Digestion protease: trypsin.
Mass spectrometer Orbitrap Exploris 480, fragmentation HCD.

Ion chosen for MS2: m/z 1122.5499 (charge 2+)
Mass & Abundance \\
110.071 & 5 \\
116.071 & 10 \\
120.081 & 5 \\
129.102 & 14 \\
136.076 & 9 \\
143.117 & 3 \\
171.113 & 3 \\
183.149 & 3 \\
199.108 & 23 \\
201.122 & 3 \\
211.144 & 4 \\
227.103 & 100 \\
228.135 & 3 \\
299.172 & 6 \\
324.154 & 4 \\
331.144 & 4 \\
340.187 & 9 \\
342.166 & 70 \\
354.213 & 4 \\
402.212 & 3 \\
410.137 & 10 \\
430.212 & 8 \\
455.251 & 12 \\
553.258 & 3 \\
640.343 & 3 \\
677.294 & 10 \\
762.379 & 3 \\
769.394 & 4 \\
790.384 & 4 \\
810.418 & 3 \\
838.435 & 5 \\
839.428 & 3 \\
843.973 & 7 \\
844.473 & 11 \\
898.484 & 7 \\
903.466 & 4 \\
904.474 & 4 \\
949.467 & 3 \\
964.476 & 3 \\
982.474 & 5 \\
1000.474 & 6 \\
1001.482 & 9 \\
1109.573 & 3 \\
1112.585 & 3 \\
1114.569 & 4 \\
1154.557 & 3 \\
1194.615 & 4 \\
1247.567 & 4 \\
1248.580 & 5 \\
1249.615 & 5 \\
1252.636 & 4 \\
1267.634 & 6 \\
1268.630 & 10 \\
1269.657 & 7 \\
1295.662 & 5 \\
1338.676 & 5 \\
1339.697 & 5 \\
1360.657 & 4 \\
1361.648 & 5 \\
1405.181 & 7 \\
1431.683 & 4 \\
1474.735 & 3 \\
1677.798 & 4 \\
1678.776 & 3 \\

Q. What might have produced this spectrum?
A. AVGAMPIEGSSPGIYMDILPEP, 99%

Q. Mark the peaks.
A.
116.071 → y1
136.076 → immonium Y
143.117 → a2
171.113 → b2
183.149 → int(PI-CO)
211.144 → int(PI)
227.103 → y2-H2O
228.135 → b3
299.172 → b4
324.154 → y3-H2O
340.187 → int(PIE)
342.166 → y3
410.137 → int(YMD)
430.212 → b5
455.251 → y4
640.343 → b7
677.294 → int(PGIYMD)
769.394 → b8
982.474 → b11-H2O
1000.474 → b11
1154.557 → b13
1249.615 → b14-H2O
1267.634 → b14

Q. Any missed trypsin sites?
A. Count: 0.

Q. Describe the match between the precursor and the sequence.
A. From the calculated m/z, 1122.5500, an error of -0.1 ppm follows.

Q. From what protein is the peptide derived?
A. N-acetyltransferase domain-containing protein (Amuc_0249, B2UME3), residues 137 to 158.

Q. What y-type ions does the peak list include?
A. y1, y3 and y4.